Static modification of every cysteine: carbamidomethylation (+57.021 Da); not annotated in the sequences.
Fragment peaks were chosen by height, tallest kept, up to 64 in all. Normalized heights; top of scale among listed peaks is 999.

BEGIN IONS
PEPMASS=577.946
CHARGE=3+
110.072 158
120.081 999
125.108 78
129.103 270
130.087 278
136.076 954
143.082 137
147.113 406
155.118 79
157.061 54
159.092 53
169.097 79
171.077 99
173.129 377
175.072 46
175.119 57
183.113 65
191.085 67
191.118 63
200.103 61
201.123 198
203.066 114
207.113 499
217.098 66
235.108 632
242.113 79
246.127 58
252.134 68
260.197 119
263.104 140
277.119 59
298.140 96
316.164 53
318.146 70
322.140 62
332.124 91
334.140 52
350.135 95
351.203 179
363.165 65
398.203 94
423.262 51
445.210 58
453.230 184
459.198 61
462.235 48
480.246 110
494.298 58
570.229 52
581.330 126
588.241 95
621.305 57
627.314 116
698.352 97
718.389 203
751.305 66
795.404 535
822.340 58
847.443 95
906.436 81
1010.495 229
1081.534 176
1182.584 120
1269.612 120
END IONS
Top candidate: LSDFSTAYEHSAYIK
Estimated confidence: firm
Formula: C79H114N18O26
Monoisotopic mass: 1730.8152 Da
Backbone bonds with an ion: 11 of 14
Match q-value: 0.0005
Neutral mass: 1730.816 Da
Interpreted peaks: 120.081 F immonium; 136.076 Y immonium; 235.108 internal FS; 207.113 internal FS-CO; 147.113 y1; 173.129 a2; 130.087 y1-NH3; 129.103 y1-H2O; 1010.495 y8; 718.389 y6; 201.123 b2; 1081.534 y9; 110.072 H immonium; 263.104 internal DF; 581.330 y5; 1182.584 y10; 1269.612 y11; 260.197 y2; 203.066 internal SD; 298.140 b3-H2O; 350.135 internal SDF; 332.124 internal SDF-H2O; 217.098 internal FS-H2O; 183.113 b2-H2O; 322.140 internal SAY; 459.198 internal HSAY; 494.298 y4; 445.210 b4-H2O; 423.262 y3; 175.072 internal SD-CO

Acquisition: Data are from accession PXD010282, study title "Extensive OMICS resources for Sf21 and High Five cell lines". Organisms in this study: Spodoptera frugiperda and Trichoplusia ni. Sample conditions: strain: Sf21; material: cells; extract: tryptic peptides, high pH reversed-phase prefractionated; method: MaxQuant Andromeda peak list, HCD FTMS. The enzyme used for digestion was trypsin. The software merged each recognised isotope cluster into one peak at charge 1.